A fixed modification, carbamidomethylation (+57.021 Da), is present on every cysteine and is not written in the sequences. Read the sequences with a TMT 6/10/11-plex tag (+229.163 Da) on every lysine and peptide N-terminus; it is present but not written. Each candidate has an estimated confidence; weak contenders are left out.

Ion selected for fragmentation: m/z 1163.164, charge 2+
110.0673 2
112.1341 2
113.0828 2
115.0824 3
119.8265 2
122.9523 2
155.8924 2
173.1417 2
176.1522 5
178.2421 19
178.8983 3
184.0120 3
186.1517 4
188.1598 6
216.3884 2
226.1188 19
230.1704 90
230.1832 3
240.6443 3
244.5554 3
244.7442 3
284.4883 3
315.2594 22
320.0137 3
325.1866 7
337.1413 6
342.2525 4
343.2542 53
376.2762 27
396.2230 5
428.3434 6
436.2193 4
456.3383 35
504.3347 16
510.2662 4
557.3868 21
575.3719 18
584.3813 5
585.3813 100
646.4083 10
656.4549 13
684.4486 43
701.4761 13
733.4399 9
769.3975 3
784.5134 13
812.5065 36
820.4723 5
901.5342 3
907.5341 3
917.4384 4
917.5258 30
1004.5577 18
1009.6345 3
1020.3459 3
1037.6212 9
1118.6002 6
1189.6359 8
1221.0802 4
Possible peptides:
1. LLEVQPQVANSPSSAAQK | 99%
Elemental formula: C96[13C]8H175N25[15N]2O32
Protein's organism: Homo sapiens
Residues the ladder does not order: P6-Q7
Marked peaks:
* 226.12 = internal QP
* 230.17 = cleaved tag
* 315.26 = a1
* 325.19 = internal VQP
* 343.25 = b1
* 376.28 = y1
* 396.22 = internal PQVA
* 428.34 = a2
* 456.34 = b2
* 504.33 = y2
* 510.27 = internal PQVAN
* 557.39 = a3
* 575.37 = y3
* 585.38 = b3
* 646.41 = y4
* 656.45 = a4
* 684.45 = b4
* 733.44 = y5
* 784.51 = a5
* 812.51 = b5
* 820.47 = y6
* 917.53 = y7
* 1004.56 = y8
* 1037.62 = b7
* 1118.60 = y9
* 1189.64 = y10

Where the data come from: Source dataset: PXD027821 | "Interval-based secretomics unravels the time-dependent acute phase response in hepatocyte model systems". Organism(s): Homo sapiens. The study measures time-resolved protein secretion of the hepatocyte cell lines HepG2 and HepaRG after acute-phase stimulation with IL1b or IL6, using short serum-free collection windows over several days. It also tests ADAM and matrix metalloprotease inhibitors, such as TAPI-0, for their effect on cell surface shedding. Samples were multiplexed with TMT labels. Proteolysis: trypsin. The instrument was Q Exactive.